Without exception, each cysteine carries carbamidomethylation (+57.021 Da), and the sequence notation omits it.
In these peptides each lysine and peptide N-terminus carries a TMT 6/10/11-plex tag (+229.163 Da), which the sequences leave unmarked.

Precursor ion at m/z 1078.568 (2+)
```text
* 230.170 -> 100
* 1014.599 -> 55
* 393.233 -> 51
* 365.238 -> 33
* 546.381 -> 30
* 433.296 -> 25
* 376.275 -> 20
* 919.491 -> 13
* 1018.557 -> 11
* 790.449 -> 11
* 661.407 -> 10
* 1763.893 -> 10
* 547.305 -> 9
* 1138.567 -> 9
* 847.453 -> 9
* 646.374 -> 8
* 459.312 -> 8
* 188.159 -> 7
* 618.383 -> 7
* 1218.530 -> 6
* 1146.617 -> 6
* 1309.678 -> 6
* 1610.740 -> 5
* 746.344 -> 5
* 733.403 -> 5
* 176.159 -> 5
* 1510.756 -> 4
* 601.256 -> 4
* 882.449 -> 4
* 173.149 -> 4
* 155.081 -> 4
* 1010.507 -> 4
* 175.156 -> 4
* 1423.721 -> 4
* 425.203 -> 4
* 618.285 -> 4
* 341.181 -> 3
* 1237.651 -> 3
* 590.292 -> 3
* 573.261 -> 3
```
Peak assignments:
ion	m/z
y1+ +K	376.275
y2+ +G	433.296
y3+ +I	546.381
y4+ +D	661.407
y5+ +E	790.449
y6+ +E	919.491
y7+ +V	1018.557
y8+ +Q	1146.617
y9+ +Y	1309.678
y10+ +N	1423.721
y11+ +S	1510.756
y14+ +PGV	1763.893
y14++	882.449
b1+ +Y	393.233
b3+ +PG	547.305
b4+ +V	646.374
b5+ +S	733.403
b6+ +N	847.453
b7+ +Y	1010.507
b8+ +Q	1138.567
b9+ +V	1237.651
b12+ +EED	1610.740
a1+	365.238
a4+	618.383
internal PG	155.081
internal PGVS	341.181
internal PGVSNY	618.285
tag ion	230.170
Interpretation: YPGVSNYQVEEDIGK, probability 99%
Elemental formula: C91[13C]8H152N20[15N]2O31
Calculated monoisotopic mass: 2155.1203 Da
Stretches of unproven order: P2-G3

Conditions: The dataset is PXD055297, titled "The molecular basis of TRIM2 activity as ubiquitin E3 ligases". The study's record names Homo sapiens and Mus musculus. Conditions of this sample: method: TMT isobaric labelling, high pH reversed-phase fractionation, nanoLC-MS/MS DDA; fraction: fraction 10. The digesting enzyme was trypsin. Fragmentation = HCD.